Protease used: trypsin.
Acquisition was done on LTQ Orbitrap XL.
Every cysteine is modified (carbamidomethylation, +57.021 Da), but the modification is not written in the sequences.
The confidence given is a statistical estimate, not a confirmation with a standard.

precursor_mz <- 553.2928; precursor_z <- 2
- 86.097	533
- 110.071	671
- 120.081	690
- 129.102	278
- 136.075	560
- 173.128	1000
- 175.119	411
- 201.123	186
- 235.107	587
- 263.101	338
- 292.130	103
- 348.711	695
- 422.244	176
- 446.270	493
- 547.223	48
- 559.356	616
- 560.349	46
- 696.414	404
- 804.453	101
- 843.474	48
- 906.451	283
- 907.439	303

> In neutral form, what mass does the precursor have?
Applying (m/z − 1.00728) × 2 yields 1104.571 Da.

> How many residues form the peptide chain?
Its length is 9 residues.

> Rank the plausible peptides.
- DFFHLASLR	high

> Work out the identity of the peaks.
Imm-L/I at 86.097, Imm-H at 110.071, Imm-F at 120.081, internal SL-CO at 173.128, y1 at 175.119, internal SL at 201.123, a2 at 235.107, b2 at 263.101, y6++ at 348.711, y7++ at 422.244, y4 at 446.270, b4 at 547.223, y5 at 559.356, y6 at 696.414, y7 at 843.474